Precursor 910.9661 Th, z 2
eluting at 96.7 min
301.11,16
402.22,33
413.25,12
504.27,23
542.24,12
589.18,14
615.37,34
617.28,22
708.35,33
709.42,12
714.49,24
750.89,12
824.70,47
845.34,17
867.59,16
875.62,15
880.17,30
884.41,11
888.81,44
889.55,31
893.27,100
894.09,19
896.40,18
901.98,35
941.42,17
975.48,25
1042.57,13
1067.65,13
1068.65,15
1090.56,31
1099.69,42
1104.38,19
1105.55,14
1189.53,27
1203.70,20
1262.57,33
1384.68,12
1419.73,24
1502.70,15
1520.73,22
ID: [+57.0215]-QMLEYGTNIVGGVTPGK - uncertain; QM[+57.0215]LEYGTNIVGGVTPGK - outside chance
The doubt is over which residue is modified.
Observed mass: 1819.918 Da
Assigned peaks for the first candidate:
m/z 301.11: y3
m/z 402.22: y4 or a3
m/z 413.25: b3-NH3
m/z 542.24: b4-NH3
m/z 615.37: y7
m/z 714.49: y8
m/z 880.17: b7
m/z 901.98: precursor-H2O²⁺
m/z 941.42: y10
m/z 1042.57: y11
m/z 1090.56: b9-NH3
m/z 1099.69: y12
m/z 1189.53: b10-NH3
m/z 1262.57: y13
m/z 1419.73: b13
m/z 1502.70: b14-H2O
m/z 1520.73: b14

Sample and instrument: organism=Bacillus subtilis subsp. subtilis str. 168. Cells sonicated; optional small-protein enrichment on 8.5 nm pore styrene-divinylbenzene resin; TCEP/iodoacetamide; digestion with trypsin, Lys-C or Arg-C (RapiGest in main experiment); C18 tips; nanoLC C18 20 cm; top20 CID on Orbitrap Elite or top10 HCD on Q Exactive. Experimental condition: strain: 168 trp+; material: cells; extract: Lys-C digest; method: LTQ Orbitrap Elite, CID. Digestion enzyme: trypsin. Fragmented by CID. Fragments were measured at unit resolution, so match them within 0.5 m/z.